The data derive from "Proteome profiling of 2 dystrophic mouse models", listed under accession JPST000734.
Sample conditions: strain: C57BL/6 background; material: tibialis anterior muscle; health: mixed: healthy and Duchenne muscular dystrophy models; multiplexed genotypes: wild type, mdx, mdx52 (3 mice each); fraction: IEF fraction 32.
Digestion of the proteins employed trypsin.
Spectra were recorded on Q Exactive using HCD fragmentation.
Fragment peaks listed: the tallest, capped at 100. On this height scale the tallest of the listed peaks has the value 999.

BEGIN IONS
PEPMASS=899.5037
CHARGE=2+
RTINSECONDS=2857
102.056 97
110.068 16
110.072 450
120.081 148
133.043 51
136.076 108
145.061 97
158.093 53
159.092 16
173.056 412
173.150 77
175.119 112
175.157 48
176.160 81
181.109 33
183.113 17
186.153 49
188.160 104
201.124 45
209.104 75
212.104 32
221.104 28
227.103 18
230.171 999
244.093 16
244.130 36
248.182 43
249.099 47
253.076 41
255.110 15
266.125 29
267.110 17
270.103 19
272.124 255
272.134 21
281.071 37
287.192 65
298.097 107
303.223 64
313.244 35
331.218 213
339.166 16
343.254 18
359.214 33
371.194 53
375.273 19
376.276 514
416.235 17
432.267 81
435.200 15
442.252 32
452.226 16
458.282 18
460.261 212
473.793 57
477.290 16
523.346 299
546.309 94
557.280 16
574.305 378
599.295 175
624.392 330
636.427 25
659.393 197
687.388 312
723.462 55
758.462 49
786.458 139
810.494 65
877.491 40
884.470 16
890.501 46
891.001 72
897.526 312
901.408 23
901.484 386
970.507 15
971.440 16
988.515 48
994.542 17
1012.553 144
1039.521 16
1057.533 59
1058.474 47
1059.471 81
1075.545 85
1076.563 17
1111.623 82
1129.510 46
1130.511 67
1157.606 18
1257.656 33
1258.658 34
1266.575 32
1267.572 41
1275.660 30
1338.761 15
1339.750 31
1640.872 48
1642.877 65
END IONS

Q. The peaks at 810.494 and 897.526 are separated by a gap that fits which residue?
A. The residue matching the gap of 87.032 is serine (S), residue mass 87.032.

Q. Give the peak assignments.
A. 102.06 = E immonium | 120.08 = F immonium | 183.11 = int(VT-H2O) | 201.12 = int(VT) | 230.17 = tag ion | 244.09 = int(EN) | 303.22 = a1 | 331.22 = b1 | 376.28 = y1 | 432.27 = a2 | 442.25 = b2-H2O | 460.26 = b2 | 523.35 = y2 | 546.31 = a3 | 557.28 = b3-NH3 | 574.31 = b3 | 624.39 = y3 | 659.39 = a4 | 687.39 = b4 | 723.46 = y4 | 758.46 = a5 | 786.46 = b5 | 810.49 = y5 | 890.50 = precursor-H2O++ | 891.00 = precursor-H2O++ iso1 | 897.53 = y6 | 901.48 = b6 | 970.51 = b7-H2O | 988.52 = b7 | 994.54 = y7-H2O | 1012.55 = y7 | 1057.53 = b8-H2O | 1075.55 = b8 | 1111.62 = y8 | 1257.66 = b10-H2O | 1258.66 = b10-H2O iso1 | 1275.66 = b10 | 1338.76 = y10

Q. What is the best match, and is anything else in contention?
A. (tmt)-TENLVDSSVTFK(tmt)
Assignment confidence: 99%

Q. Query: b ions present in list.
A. b1, b2, b3, b4, b5, b6, b7, b8 and b10.